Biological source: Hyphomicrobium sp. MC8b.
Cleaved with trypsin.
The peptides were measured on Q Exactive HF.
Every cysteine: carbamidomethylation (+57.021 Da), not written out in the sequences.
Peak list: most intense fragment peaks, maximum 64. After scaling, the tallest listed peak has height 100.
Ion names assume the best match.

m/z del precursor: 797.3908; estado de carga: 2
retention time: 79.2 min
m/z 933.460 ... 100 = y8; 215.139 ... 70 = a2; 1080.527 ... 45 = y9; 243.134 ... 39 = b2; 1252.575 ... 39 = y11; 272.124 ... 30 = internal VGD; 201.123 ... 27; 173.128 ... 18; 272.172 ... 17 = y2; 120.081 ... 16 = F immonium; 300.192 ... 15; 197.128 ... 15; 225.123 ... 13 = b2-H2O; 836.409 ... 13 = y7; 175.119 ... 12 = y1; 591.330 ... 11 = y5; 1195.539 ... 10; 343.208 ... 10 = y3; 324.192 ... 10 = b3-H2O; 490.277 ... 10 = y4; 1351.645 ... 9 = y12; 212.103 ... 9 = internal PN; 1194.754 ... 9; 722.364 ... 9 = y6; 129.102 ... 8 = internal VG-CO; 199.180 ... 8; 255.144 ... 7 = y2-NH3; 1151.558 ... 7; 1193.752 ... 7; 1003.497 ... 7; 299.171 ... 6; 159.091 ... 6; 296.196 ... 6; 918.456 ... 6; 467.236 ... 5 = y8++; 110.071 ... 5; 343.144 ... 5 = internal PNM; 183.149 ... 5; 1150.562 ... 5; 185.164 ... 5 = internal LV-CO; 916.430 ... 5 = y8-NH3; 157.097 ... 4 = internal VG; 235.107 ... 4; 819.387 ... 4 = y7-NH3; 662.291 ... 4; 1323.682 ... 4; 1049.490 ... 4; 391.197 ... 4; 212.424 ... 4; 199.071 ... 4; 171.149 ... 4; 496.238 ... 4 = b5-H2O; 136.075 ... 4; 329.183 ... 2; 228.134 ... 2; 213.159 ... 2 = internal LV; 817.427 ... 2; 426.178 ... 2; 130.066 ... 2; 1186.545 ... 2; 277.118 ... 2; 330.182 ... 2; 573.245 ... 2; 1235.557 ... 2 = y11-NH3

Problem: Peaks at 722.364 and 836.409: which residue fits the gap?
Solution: The distance between the peaks is 114.045, which fits the residue mass of asparagine (N), 114.043.

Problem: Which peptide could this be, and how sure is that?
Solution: ELVGDFPNMTFAPR
Confidence in the match: 99%
Alternative assignments: nothing close

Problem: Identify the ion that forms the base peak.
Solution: m/z 933.460: y8, the last 8 residues (PNMTFAPR), charge 1+.

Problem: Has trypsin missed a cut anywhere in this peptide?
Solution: No missed cleavages.

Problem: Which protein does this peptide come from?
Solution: Tol-Pal system protein TolB (tolB, A0A1I7MZV6, Hyphomicrobium facile), residues 248 to 261.